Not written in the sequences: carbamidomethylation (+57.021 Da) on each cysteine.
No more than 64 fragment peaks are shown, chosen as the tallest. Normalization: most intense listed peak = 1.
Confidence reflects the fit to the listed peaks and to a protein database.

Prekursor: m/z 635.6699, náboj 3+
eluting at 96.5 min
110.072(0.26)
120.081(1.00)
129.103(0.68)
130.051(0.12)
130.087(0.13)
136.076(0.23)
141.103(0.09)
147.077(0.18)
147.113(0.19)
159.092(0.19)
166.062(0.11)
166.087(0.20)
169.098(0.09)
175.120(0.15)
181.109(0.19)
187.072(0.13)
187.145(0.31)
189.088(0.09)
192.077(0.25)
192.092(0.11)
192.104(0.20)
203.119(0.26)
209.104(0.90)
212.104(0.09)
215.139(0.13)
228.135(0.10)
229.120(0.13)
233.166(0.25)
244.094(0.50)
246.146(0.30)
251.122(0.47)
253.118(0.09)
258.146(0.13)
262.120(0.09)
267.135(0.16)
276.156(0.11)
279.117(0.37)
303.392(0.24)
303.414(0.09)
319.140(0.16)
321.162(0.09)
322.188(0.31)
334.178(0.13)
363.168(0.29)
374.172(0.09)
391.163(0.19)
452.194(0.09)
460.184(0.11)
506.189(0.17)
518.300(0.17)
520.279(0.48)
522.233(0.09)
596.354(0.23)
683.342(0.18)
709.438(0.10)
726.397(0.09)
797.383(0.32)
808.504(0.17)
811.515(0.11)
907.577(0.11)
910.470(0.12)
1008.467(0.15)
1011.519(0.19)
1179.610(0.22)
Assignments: 147.113 y(1), 276.156 y(2), 520.279 y(4), 683.342 y(5), 797.383 y(6), 910.470 y(7), 1011.519 y(8), 1179.610 y(10), 209.104 b(2), 322.188 b(3), 726.397 b(6), 129.103 y(1)-H2O, 130.087 y(1)-NH3, 258.146 y(2)-H2O, 181.109 a(2), 374.172 int(PFE), 518.300 int(IFKE), 522.233 int(NYPF), 110.072 imm(H), 120.081 imm(F), 136.076 imm(Y)
Candidates, best first:
#1 AHIFKEPATINYPFEK (prob. 0.99)
Modified residues: none; Calculated mass: 1903.9832 Da; Precursor mass error: +2.4 ppm; Cleavages seen: 10 of 15; Organism: Drosophila melanogaster; Precursor neutral mass: 1903.988 Da; Cleavage: one end was not made by the enzyme; Order not shown by the fragments: A1-H2, F4-E6, P7-A8, P13-F14

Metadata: Taxon: Drosophila melanogaster. Digestion was done with trypsin. Fragment ions were generated by HCD.